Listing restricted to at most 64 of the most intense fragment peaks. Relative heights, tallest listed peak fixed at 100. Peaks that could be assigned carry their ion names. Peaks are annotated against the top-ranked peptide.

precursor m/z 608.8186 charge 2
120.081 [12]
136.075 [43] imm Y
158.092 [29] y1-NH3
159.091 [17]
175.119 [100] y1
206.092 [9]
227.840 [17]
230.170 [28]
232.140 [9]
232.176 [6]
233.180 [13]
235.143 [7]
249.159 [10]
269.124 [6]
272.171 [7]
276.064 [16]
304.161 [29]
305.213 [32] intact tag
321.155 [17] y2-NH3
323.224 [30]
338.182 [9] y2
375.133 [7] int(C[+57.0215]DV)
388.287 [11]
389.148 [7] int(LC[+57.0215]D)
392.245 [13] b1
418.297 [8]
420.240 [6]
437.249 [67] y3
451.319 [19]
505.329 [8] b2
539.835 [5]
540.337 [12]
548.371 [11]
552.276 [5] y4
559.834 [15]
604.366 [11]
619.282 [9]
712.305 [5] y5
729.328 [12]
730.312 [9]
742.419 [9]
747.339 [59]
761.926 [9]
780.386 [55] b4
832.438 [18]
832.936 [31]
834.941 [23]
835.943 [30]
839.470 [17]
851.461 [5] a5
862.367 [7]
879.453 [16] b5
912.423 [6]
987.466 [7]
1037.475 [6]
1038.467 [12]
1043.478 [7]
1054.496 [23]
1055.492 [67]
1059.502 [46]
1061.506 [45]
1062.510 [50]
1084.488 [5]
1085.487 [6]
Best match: [+304.2071]-SLC[+57.0215]DVYR
Estimated probability: 99%
Molecular formula: C46[13C]7H86N12[15N]2O16S
Precursor error: -1.3 ppm
Explained intensity: 34%
Bonds covered: 6 of 6
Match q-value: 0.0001
Organism: Homo sapiens

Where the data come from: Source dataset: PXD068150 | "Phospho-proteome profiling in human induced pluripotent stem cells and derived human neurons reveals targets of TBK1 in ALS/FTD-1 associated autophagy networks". Organism: Homo sapiens. The sample: method: TMTpro 18-plex, Orbitrap HCD MS2. Peptides were produced with trypsin as the protease. Peptides were fragmented with HCD.